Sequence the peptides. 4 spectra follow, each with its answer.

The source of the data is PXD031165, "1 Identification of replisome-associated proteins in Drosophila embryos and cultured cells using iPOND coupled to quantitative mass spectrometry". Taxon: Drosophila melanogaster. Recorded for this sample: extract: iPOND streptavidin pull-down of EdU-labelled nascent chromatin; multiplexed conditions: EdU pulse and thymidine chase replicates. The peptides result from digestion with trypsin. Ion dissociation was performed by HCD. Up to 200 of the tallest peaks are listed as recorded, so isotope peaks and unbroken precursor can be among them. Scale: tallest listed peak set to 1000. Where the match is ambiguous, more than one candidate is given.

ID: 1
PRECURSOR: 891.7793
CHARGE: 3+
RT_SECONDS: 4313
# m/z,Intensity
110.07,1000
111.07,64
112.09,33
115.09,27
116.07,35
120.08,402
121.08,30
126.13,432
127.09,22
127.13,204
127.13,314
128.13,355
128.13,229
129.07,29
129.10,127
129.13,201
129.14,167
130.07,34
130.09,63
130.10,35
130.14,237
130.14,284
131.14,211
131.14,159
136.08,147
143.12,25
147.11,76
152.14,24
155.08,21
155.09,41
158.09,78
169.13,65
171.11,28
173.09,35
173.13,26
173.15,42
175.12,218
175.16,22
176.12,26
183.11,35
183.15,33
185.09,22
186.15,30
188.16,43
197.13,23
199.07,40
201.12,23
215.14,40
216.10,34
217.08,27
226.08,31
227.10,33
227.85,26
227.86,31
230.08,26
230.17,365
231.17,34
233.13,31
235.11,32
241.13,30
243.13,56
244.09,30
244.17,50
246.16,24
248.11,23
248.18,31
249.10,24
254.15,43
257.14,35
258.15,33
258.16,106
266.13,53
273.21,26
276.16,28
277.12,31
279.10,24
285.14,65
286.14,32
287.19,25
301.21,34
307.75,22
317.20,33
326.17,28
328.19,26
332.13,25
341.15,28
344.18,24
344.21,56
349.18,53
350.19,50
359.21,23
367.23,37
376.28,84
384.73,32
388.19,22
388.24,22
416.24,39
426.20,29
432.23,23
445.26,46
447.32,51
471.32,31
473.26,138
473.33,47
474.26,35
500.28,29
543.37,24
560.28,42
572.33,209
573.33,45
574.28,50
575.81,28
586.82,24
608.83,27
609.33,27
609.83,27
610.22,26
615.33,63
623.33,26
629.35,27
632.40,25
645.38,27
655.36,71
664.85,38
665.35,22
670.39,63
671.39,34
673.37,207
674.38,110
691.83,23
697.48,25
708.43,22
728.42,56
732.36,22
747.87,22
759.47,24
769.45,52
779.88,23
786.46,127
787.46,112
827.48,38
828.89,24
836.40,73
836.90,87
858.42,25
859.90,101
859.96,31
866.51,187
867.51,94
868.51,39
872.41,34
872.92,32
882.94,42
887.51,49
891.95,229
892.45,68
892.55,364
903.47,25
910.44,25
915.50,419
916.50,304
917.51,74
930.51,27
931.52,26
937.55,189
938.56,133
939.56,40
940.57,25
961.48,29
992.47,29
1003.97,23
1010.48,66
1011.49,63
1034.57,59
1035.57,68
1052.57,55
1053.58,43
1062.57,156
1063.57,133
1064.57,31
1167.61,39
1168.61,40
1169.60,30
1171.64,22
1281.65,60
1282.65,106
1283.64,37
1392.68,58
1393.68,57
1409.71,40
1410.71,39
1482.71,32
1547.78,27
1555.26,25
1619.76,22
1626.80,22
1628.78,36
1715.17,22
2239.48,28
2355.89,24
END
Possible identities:
1. (+229.16)-NEVTLEFHQNDDAPVGLLEM(+15.99)R at M+1 (90%)
2. (+229.16)-NEVTLEFHQNDDAP(+15.99)VGLLEMR at M+1 (10%)
Positional isomers that this scan does not fully resolve.
Organism: Drosophila melanogaster | Order taken from the database: H8-D12, P14-M20
Labelled peaks (top candidate):
  110.07 immonium H
  111.07 immonium H+i
  112.09 immonium R-NH3
  120.08 immonium F
  121.08 immonium F+i
  126.13 reporter ion
  127.13 reporter ion
  127.13 reporter ion
  128.13 reporter ion
  128.13 reporter ion
  129.13 reporter ion
  129.14 reporter ion
  130.14 reporter ion
  130.14 reporter ion
  131.14 reporter ion
  131.14 reporter ion
  143.12 int GL-CO
  158.09 y(1)-NH3
  169.13 int PV-CO
  171.11 int GL
  173.13 int VT-CO
  175.12 y(1)
  176.12 y(1)+i
  183.11 int VT-H2O
  197.13 int PV
  201.12 int VT
  215.14 int TL
  230.08 int ND
  230.17 intact tag
  231.17 intact tag+i
  243.13 int LE
  254.15 int PVG
  257.14 int FH-CO
  258.16 y(2)-CH4SO
  266.13 int HQ
  277.12 int EF
  285.14 int FH
  326.17 int TLE-H2O
  344.18 int TLE
  344.21 b(1)
  367.23 int PVGL
  445.26 a(2)
  473.26 b(2)
  474.26 b(2)+i
  500.28 y(4)-CH4SO
  572.33 b(3)
  573.33 b(3)+i
  645.38 a(4)
  655.36 b(4)-H2O
  670.39 y(6)-CH4SO
  671.39 y(6)-CH4SO+i
  673.37 b(4)
  674.38 b(4)+i
  769.45 y(7)-CH4SO
  786.46 b(5)
  787.46 b(5)+i
  836.40 b(12)(2+)
  836.90 b(12)(2+)+i
  866.51 y(8)-CH4SO
  867.51 y(8)-CH4SO+i
  868.51 y(8)-CH4SO+2i
  887.51 a(6)
  915.50 b(6)
  916.50 b(6)+i
  917.51 b(6)+2i
  930.51 y(8)
  931.52 y(8)+i
  937.55 y(9)-CH4SO
  938.56 y(9)-CH4SO+i
  939.56 y(9)-CH4SO+2i
  940.57 y(9)-CH4SO+3i
  1034.57 a(7)
  1035.57 a(7)+i
  1052.57 y(10)-CH4SO
  1053.58 y(10)-CH4SO+i
  1062.57 b(7)
  1063.57 b(7)+i
  1064.57 b(7)+2i
  1167.61 y(11)-CH4SO
  1168.61 y(11)-CH4SO+i
  1281.65 y(12)-CH4SO
  1282.65 y(12)-CH4SO+i
  1409.71 y(13)-CH4SO
  1410.71 y(13)-CH4SO+i

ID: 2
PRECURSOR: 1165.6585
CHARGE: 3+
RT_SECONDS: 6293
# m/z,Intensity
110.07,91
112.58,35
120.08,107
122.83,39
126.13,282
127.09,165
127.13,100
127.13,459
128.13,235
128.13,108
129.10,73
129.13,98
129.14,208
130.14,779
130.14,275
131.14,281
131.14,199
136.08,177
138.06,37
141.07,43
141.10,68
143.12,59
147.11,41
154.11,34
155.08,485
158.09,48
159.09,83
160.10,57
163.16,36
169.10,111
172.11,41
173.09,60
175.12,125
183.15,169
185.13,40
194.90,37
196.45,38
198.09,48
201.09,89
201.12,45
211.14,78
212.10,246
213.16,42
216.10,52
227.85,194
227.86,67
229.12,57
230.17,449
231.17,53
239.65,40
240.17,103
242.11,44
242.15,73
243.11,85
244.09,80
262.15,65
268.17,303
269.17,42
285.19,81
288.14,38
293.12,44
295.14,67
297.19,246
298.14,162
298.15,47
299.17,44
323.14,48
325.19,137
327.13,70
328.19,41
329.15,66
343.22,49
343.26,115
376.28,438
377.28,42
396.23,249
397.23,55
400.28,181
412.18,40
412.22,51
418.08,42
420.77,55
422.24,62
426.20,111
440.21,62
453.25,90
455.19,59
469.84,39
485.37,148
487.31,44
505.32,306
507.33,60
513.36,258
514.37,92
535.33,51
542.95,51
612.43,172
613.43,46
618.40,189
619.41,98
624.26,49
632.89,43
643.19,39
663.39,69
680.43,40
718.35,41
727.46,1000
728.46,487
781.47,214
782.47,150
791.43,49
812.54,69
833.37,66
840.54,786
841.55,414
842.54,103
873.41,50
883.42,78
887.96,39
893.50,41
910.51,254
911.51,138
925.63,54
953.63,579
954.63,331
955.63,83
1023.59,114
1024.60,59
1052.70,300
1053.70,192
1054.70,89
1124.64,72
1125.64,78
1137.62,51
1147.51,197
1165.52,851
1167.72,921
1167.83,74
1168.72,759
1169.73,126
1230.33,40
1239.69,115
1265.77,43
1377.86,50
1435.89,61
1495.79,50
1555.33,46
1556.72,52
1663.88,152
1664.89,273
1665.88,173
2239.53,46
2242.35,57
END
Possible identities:
1. (+229.16)-LGIVDLLVDPLGPGLQPAEQNTIEYLEK(+229.16) at M+2 (98%)
Organism: Drosophila melanogaster | Order taken from the database: P10-L11, G12-Q16, P17-A18, E19-N21
Labelled peaks:
  126.13 reporter ion
  127.09 int GP-CO
  127.13 reporter ion
  127.13 reporter ion
  128.13 reporter ion
  128.13 reporter ion
  129.13 reporter ion
  129.14 reporter ion
  130.14 reporter ion
  130.14 reporter ion
  131.14 reporter ion
  131.14 reporter ion
  136.08 immonium Y
  141.10 int PA-CO
  155.08 int GP
  169.10 int PA
  173.09 int AE-CO
  183.15 int PL-CO
  198.09 int NT-H2O
  201.09 int AE
  201.12 int DL-CO
  211.14 int PL
  212.10 int GPG
  213.16 int IV
  216.10 int NT
  229.12 int DL
  230.17 intact tag
  231.17 intact tag+i
  242.15 int LQ
  243.11 int QN
  268.17 int PLG
  269.17 int PLG+i
  293.12 int EY
  298.14 int PAE
  299.17 int GLQ
  325.19 int LGPG
  328.19 int IVD
  329.15 int AEQ
  343.26 b(1)
  376.28 y(1)
  377.28 y(1)+i
  396.23 int PGLQ
  397.23 int PGLQ+i
  400.28 b(2)
  422.24 int PLGPG
  426.20 int QPAE
  485.37 a(3)
  487.31 y(2)-H2O
  505.32 y(2)
  513.36 b(3)
  514.37 b(3)+i
  535.33 int PLGPGL
  612.43 b(4)
  613.43 b(4)+i
  618.40 y(3)
  619.41 y(3)+i
  727.46 b(5)
  728.46 b(5)+i
  781.47 y(4)
  782.47 y(4)+i
  812.54 a(6)
  840.54 b(6)
  841.55 b(6)+i
  842.54 b(6)+2i
  887.96 y(13)-NH3(2+)
  910.51 y(5)
  911.51 y(5)+i
  925.63 a(7)
  953.63 b(7)
  954.63 b(7)+i
  955.63 b(7)+2i
  1023.59 y(6)
  1024.60 y(6)+i
  1052.70 b(8)
  1053.70 b(8)+i
  1054.70 b(8)+2i
  1124.64 y(7)
  1125.64 y(7)+i
  1167.72 b(9)
  1168.72 b(9)+i
  1169.73 b(9)+2i
  1377.86 b(11)
  1495.79 y(10)
  1663.88 y(12)
  1664.89 y(12)+i
  1665.88 y(12)+2i

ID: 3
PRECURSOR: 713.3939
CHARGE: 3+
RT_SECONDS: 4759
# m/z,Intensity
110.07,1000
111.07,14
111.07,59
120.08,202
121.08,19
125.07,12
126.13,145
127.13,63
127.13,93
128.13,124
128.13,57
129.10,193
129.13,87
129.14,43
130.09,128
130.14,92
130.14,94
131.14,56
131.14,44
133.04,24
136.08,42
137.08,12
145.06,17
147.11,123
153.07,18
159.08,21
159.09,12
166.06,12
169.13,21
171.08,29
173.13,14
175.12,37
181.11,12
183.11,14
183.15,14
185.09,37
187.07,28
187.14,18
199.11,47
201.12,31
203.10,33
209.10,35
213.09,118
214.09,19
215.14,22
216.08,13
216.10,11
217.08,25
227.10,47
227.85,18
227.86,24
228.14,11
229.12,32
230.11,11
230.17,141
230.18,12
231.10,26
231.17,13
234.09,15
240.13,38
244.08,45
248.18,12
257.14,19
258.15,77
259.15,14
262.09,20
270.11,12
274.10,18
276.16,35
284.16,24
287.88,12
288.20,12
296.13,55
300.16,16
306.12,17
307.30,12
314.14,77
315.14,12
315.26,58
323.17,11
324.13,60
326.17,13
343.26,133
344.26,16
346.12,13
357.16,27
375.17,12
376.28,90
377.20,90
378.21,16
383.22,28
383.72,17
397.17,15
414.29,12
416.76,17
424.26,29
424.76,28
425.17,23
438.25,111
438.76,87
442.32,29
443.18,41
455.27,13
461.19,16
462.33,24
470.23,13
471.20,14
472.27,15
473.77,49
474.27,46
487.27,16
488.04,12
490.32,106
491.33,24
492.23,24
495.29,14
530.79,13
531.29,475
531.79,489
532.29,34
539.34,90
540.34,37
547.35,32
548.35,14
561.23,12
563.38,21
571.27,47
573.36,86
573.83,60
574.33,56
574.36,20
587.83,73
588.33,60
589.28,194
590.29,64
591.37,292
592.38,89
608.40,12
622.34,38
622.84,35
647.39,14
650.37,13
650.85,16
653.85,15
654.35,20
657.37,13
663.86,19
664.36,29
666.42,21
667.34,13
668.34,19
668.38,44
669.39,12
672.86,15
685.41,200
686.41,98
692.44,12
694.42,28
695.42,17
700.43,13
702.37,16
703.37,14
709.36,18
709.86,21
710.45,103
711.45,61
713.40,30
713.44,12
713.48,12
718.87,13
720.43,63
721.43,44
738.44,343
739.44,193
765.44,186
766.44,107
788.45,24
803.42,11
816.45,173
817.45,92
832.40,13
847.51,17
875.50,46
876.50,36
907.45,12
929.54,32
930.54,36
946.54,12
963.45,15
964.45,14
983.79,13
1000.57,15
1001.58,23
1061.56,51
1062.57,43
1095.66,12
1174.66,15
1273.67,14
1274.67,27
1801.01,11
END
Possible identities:
1. (+229.16)-IVQDMIASGEVPEYK(+229.16) at M+1 (99%)
Organism: Drosophila melanogaster | Order taken from the database: Q3-D4, S8-E10
Labelled peaks:
  126.13 reporter ion
  127.13 reporter ion
  127.13 reporter ion
  128.13 reporter ion
  128.13 reporter ion
  129.13 reporter ion
  129.14 reporter ion
  130.14 reporter ion
  130.14 reporter ion
  131.14 reporter ion
  131.14 reporter ion
  136.08 immonium Y
  137.08 immonium Y+i
  230.17 intact tag
  231.17 intact tag+i
  315.26 a(1)
  343.26 b(1)
  344.26 b(1)+i
  376.28 y(1)
  383.22 y(4)(2+)
  383.72 y(4)(2+)+i
  442.32 b(2)
  539.34 y(2)
  540.34 y(2)+i
  650.37 y(3)-H2O
  668.38 y(3)
  669.39 y(3)+i
  685.41 b(4)
  686.41 b(4)+i
  765.44 y(4)
  766.44 y(4)+i
  788.45 a(5)
  816.45 b(5)
  817.45 b(5)+i
  929.54 b(6)
  930.54 b(6)+i
  1000.57 b(7)
  1001.58 b(7)+i
  1273.67 b(10)
  1274.67 b(10)+i

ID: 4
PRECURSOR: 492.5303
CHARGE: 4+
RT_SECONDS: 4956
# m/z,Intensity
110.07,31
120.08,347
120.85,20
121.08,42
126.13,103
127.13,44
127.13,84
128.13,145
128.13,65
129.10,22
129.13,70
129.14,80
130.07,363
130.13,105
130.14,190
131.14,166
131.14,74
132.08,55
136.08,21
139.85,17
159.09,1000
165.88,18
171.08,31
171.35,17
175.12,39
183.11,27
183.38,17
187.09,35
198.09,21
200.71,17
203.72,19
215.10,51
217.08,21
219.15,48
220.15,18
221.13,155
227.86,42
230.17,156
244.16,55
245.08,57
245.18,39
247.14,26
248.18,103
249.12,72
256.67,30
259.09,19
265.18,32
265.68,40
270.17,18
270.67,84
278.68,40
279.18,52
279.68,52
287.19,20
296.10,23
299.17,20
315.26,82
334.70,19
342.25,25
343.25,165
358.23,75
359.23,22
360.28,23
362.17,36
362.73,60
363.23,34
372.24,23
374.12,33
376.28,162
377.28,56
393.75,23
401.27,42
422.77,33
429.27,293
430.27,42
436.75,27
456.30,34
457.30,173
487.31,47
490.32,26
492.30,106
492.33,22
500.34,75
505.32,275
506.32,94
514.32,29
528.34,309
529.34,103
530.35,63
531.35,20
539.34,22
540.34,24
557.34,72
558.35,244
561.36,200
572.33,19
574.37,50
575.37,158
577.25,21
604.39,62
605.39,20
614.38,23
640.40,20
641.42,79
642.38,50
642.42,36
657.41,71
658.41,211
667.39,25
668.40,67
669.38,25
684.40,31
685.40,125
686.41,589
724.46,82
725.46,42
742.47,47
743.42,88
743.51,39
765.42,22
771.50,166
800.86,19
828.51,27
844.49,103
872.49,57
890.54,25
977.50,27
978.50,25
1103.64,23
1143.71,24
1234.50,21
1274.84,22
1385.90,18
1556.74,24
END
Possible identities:
1. (+229.16)-GAAVITFVDEEVEK(+229.16) at M+2 (99%)
Organism: Drosophila melanogaster | Order taken from the database: F7-V8
Labelled peaks:
  120.08 immonium F
  121.08 immonium F+i
  126.13 reporter ion
  127.13 reporter ion
  127.13 reporter ion
  128.13 reporter ion
  128.13 reporter ion
  129.13 reporter ion
  129.14 reporter ion
  130.13 reporter ion
  130.14 reporter ion
  131.14 reporter ion
  131.14 reporter ion
  230.17 intact tag
  244.16 y(2)-H2O(2+)
  287.19 b(1)
  358.23 b(2)
  359.23 b(2)+i
  362.17 int FVD
  374.12 int DEE
  376.28 y(1)
  377.28 y(1)+i
  401.27 a(3)
  429.27 b(3)
  430.27 b(3)+i
  487.31 y(2)-H2O
  500.34 a(4)
  505.32 y(2)
  506.32 y(2)+i
  528.34 b(4)
  529.34 b(4)+i
  604.39 y(3)
  605.39 y(3)+i
  641.42 b(5)
  642.42 b(5)+i
  724.46 b(6)-H2O
  725.46 b(6)-H2O+i
  742.47 b(6)
  977.50 y(6)
  978.50 y(6)+i
  1103.64 b(9)